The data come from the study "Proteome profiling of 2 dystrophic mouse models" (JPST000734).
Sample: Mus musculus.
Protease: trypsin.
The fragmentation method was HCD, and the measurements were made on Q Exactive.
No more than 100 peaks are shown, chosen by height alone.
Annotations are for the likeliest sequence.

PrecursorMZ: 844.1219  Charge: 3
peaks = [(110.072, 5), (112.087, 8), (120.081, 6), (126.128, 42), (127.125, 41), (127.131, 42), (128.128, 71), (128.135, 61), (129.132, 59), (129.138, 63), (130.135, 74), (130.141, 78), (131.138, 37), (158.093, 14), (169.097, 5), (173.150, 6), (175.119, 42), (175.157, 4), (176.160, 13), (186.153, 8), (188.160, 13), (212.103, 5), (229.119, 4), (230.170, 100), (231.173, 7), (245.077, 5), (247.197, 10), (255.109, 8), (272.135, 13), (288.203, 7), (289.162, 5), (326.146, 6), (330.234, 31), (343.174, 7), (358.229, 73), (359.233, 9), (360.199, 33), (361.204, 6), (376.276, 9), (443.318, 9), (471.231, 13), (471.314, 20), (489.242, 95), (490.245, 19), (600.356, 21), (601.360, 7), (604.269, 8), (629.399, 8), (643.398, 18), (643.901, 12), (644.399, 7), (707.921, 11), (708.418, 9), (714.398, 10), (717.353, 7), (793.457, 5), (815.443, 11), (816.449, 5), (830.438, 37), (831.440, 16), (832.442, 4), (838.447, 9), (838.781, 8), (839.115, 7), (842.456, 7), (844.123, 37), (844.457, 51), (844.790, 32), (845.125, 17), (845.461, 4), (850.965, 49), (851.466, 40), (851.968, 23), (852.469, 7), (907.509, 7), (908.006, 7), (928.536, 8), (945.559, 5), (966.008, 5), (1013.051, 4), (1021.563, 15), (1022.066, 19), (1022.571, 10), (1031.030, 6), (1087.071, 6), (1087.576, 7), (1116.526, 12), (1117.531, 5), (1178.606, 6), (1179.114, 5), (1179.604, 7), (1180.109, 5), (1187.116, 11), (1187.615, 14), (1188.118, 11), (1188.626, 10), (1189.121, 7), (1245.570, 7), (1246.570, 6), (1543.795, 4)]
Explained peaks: Imm-R-NH3 = 112.087 | reporter = 126.128 | reporter = 127.125 | reporter = 127.131 | reporter = 128.128 | reporter = 128.135 | reporter = 129.132 | reporter = 129.138 | reporter = 130.135 | reporter = 130.141 | reporter = 131.138 | y1-NH3 = 158.093 | y1 = 175.119 | int. DI = 229.119 | intact tag = 230.170 | intact tag+i = 231.173 | int. DE = 245.077 | y2-NH3 = 272.135 | y2 = 289.162 | a1 = 330.234 | y3-NH3 = 343.174 | b1 = 358.229 | b1+i = 359.233 | y3 = 360.199 | y3+i = 361.204 | a2 = 443.318 | y4-H2O = 471.231 | b2 = 471.314 | y4 = 489.242 | y4+i = 490.245 | b3 = 600.356 | b3+i = 601.360 | y5 = 604.269 | b7(2+) = 643.398 | b7(2+)+i = 643.901 | b7(2+)+2i = 644.399 | b8(2+) = 707.921 | b8(2+)+i = 708.418 | b4 = 714.398 | y6 = 717.353 | b10(2+) = 793.457 | b5 = 815.443 | b5+i = 816.449 | y7 = 830.438 | y7+i = 831.440 | y7+2i = 832.442 | precursor-NH3(3+) = 838.447 | precursor-NH3(3+)+i = 838.781 | precursor-NH3(3+)+2i = 839.115 | b11-NH3(2+) = 842.456 | precursor(3+) = 844.123 | precursor(3+)+i = 844.457 | precursor(3+)+2i = 844.790 | precursor(3+)+3i = 845.125 | b11(2+) = 850.965 | b11(2+)+i = 851.466 | b11(2+)+2i = 851.968 | b11(2+)+3i = 852.469 | b12(2+) = 907.509 | b12(2+)+i = 908.006 | b6 = 928.536 | y15(2+) = 966.008 | b14-NH3(2+) = 1013.051 | b14(2+) = 1021.563 | b14(2+)+i = 1022.066 | b14(2+)+2i = 1022.571 | y17(2+) = 1087.071 | y17(2+)+i = 1087.576 | y10 = 1116.526 | y10+i = 1117.531 | y11 = 1245.570 | y11+i = 1246.570
Top candidate: [TMT6plex]-QIENTLK[TMT6plex]EGNDILDEANR
Certainty: confident, 99%
PTMs: a TMT 6/10/11-plex tag on the N-terminus and a TMT 6/10/11-plex tag on K7; Formula: C101[13C]8H182N28[15N]2O38; Calculated monoisotopic mass: 2529.3440 Da; Precursor mass error: -0.1 ppm; Share of listed intensity explained: 89%; Backbone bonds with an ion: 16 of 17; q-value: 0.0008; Measured neutral mass: 2529.344 Da; Order taken from the database: G9-N10